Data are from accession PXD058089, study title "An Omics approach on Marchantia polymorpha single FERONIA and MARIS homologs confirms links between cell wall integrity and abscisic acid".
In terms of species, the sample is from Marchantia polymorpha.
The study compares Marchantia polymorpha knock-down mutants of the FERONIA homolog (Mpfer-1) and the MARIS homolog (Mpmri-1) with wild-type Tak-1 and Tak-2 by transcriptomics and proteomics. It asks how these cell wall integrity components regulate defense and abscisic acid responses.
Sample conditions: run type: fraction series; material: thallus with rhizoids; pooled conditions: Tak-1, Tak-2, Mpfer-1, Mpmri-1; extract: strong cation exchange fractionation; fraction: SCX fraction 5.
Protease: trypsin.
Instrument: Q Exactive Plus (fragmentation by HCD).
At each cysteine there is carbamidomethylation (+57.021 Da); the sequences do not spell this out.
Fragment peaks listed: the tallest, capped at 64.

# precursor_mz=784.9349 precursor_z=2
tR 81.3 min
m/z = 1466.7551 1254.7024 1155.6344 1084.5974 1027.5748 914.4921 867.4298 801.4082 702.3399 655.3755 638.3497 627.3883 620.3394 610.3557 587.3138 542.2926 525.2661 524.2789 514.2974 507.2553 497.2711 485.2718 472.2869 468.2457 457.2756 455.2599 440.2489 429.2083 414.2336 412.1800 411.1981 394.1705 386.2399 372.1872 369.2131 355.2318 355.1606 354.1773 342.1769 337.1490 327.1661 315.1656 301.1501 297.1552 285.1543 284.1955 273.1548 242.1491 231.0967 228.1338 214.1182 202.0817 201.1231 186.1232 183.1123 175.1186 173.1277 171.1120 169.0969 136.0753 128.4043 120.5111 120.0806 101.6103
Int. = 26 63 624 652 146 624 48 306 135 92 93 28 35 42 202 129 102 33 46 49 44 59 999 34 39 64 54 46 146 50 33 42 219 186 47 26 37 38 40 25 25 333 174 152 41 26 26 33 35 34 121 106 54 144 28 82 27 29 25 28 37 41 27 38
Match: ISNVAGIIVDDPSLR - 99%
Chemical formula: C68H117N19O23
Monoisotopic mass: 1567.8570 Da
Matched intensity: 87%
Backbone bonds with an ion: 11 of 14
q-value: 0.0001
Protein match: ACT domain-containing protein (AXG93_3491s1010, A0A176VPN1)
Protein positions: 115-129
Residues the ladder does not order: I1-S2, P12-L14
Matched peaks: int. VA = 171.1120; a2 = 173.1277; y1 = 175.1186; b2-18 = 183.1123; int. NV-28 = 186.1232; b2 = 201.1231; int. SN = 202.0817; int. NV = 214.1182; int. VAG = 228.1338; int. AGI = 242.1491; int. GII = 284.1955; int. NVA = 285.1543; b3-18 = 297.1552; int. SNV = 301.1501; b3 = 315.1656; int. NVAG = 342.1769; int. AGII = 355.2318; int. SNVA = 372.1872; a4 = 386.2399; b4 = 414.2336; y4-17 = 455.2599; a5 = 457.2756; b5-17 = 468.2457; y4 = 472.2869; b5 = 485.2718; a6 = 514.2974; b6-18 = 524.2789; b6-17 = 525.2661; b6 = 542.2926; y5 = 587.3138; b7-17 = 638.3497; b7 = 655.3755; y6 = 702.3399; y7 = 801.4082; y8 = 914.4921; y9 = 1027.5748; y10 = 1084.5974; y11 = 1155.6344; y12 = 1254.7024